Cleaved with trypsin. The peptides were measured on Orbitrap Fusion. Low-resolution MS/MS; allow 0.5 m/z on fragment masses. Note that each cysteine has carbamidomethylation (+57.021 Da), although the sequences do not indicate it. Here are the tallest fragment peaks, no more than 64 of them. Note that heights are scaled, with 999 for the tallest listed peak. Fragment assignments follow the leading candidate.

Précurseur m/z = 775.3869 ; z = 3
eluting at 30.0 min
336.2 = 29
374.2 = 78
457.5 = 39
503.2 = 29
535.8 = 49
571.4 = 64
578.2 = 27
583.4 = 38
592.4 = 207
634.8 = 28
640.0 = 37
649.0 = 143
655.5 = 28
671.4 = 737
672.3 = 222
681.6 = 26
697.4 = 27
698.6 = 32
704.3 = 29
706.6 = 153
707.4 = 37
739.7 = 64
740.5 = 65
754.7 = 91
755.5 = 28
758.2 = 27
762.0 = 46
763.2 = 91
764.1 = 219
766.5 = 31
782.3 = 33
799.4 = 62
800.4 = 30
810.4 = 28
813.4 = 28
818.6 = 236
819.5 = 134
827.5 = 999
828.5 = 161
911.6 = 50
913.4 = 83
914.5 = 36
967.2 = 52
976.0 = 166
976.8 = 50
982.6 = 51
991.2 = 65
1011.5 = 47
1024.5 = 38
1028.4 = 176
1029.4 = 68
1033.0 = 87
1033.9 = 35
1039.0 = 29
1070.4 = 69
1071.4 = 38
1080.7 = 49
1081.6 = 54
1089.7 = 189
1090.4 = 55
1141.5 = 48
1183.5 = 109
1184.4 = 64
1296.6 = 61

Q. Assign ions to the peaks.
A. 374.2 y3, 503.2 y4, 671.4 y6, 336.2 y6^2+, 799.4 y7, 913.4 y8, 1028.4 y9, 1141.5 y10, 571.4 y10^2+, 578.2 b5, 1070.4 b9, 535.8 b9^2+, 1183.5 b10, 592.4 b10^2+, 1296.6 b11, 649.0 b11^2+, 706.6 b12^2+, 763.2 b13^2+, 827.5 b14^2+, 911.6 b16^2+, 976.0 b17^2+, 1033.0 b18^2+, 1089.7 b19^2+, 782.3 y7-NH3, 1011.5 y9-NH3, 818.6 b14-H2O^2+, 754.7 b13-H2O^2+ or b13-NH3^2+, 672.3 y6 isotope, 800.4 y7 isotope, 914.5 y8 isotope, 1029.4 y9 isotope, 1071.4 b9 isotope, 1184.4 b10 isotope

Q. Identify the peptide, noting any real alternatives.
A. TEIPHESFEIIDNQPAENLK
Chance of being right: 0.99

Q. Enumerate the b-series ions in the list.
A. b5, b9, b10, b11, b12, b13, b14, b16, b17, b18 and b19.

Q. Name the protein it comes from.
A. Uncharacterized protein (B2M23_13945, A0AAC9W3Z3), residues 105 to 124 (shared; other genes: 1).

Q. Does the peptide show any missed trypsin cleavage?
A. No, none.

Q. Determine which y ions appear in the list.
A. y3, y4, y6, y7, y8, y9 and y10.